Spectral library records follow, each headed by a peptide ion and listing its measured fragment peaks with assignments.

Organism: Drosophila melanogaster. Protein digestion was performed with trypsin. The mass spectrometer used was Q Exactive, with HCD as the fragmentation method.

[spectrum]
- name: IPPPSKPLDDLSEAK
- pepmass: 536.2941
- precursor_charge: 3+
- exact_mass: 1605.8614
picco 102.055 int. 87 (imm(E))
picco 110.071 int. 78
picco 126.055 int. 432
picco 129.102 int. 913 (y1-H2O)
picco 130.086 int. 226 (y1-NH3)
picco 130.097 int. 128
picco 136.076 int. 91
picco 147.113 int. 422 (y1)
picco 167.118 int. 112 (int(PP-CO))
picco 183.149 int. 649 (a2)
picco 185.092 int. 113 (int(PS))
picco 185.164 int. 99
picco 195.113 int. 187 (int(PP))
picco 199.180 int. 88
picco 200.139 int. 106 (y2-H2O)
picco 201.123 int. 97 (y2-NH3)
picco 211.144 int. 373 (b2)
picco 216.134 int. 251 (int(SK))
picco 218.150 int. 527 (y2)
picco 282.145 int. 74 (int(PPS))
picco 313.187 int. 244 (int(PSK))
picco 410.240 int. 383 (int(PPSK))
picco 434.228 int. 183 (y4)
picco 441.198 int. 106 (int(PLDD))
picco 466.248 int. 387 (y13(3+))
picco 498.600 int. 210 (y14(3+))
picco 547.307 int. 155 (y5)
picco 558.298 int. 93 (y10(2+))
picco 650.342 int. 467 (y12(2+))
picco 662.332 int. 133 (y6)
picco 689.862 int. 95 (y13-H2O(2+))
picco 698.869 int. 1000 (y13(2+))
picco 740.459 int. 142
picco 777.358 int. 126 (y7)
picco 827.412 int. 75
picco 860.430 int. 86
picco 987.498 int. 751 (y9)
picco 1179.577 int. 81
picco 1202.605 int. 75
picco 1299.675 int. 120 (y12)
Conf.: 99%

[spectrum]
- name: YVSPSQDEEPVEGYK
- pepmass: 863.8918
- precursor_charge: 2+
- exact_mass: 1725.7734
picco 101.071 int. 256 (imm(Q))
picco 110.071 int. 191
picco 120.081 int. 185
picco 126.055 int. 184
picco 129.102 int. 399 (y1-H2O)
picco 130.086 int. 201 (y1-NH3)
picco 136.076 int. 973 (imm(Y))
picco 138.055 int. 149
picco 143.081 int. 150
picco 147.112 int. 393 (y1)
picco 157.097 int. 344 (int(SP-CO))
picco 175.119 int. 337
picco 185.092 int. 302 (int(SP))
picco 204.086 int. 185
picco 235.144 int. 1000 (a2)
picco 263.138 int. 509 (b2)
picco 311.136 int. 195
picco 313.149 int. 155 (int(PSQ))
picco 317.217 int. 151
picco 338.181 int. 160
picco 367.197 int. 321 (y3)
picco 428.176 int. 187 (int(PSQD))
picco 448.137 int. 239
picco 478.227 int. 158 (y4-H2O)
picco 483.208 int. 146
picco 496.239 int. 291 (y4)
picco 547.205 int. 248
picco 618.244 int. 206
picco 689.311 int. 502 (y12(2+))
picco 692.360 int. 889 (y6)
picco 732.827 int. 185 (y13(2+))
picco 733.330 int. 204 (y13(2+) iso1)
picco 799.418 int. 565
picco 821.405 int. 176 (y7)
picco 950.452 int. 195 (y8)
picco 1065.469 int. 322 (y9)
picco 1193.520 int. 151 (y10)
picco 1280.558 int. 339 (y11)
picco 1377.615 int. 257 (y12)
picco 1464.654 int. 193 (y13)
Conf.: 99%

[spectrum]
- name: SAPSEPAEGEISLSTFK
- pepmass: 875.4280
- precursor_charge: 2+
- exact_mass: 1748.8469
picco 102.055 int. 118 (imm(E))
picco 120.081 int. 101 (imm(F))
picco 129.102 int. 104 (y1-H2O)
picco 131.081 int. 114 (a2)
picco 136.076 int. 79
picco 141.102 int. 94 (int(AP-CO))
picco 147.113 int. 103 (y1)
picco 157.097 int. 140 (int(PS-CO))
picco 159.113 int. 87
picco 167.081 int. 417 (int(PS-H2O))
picco 169.097 int. 128 (int(AP))
picco 185.092 int. 316 (int(PS))
picco 217.081 int. 78 (int(SE))
picco 256.129 int. 72 (b3)
picco 268.128 int. 99
picco 286.140 int. 85
picco 294.181 int. 91 (y2)
picco 296.124 int. 939 (int(PSE-H2O))
picco 298.139 int. 166 (int(EPA))
picco 314.134 int. 551 (int(PSE))
picco 395.229 int. 78 (y3)
picco 436.178 int. 59
picco 454.189 int. 106 (b5-H2O)
picco 482.265 int. 135 (y4)
picco 484.203 int. 131 (int(PAEGE))
picco 595.342 int. 77 (y5)
picco 597.286 int. 60 (int(PAEGEI))
picco 639.831 int. 278 (y12(2+))
picco 682.378 int. 245 (y6)
picco 793.403 int. 87
picco 794.407 int. 98
picco 795.405 int. 269
picco 796.390 int. 206 (y15(2+))
picco 981.524 int. 305 (y9)
picco 1110.567 int. 173 (y10)
picco 1181.605 int. 132 (y11)
picco 1260.640 int. 73 (y12-H2O)
picco 1278.658 int. 1000 (y12)
picco 1407.689 int. 68 (y13)
picco 1494.733 int. 89 (y14)
Conf.: 99%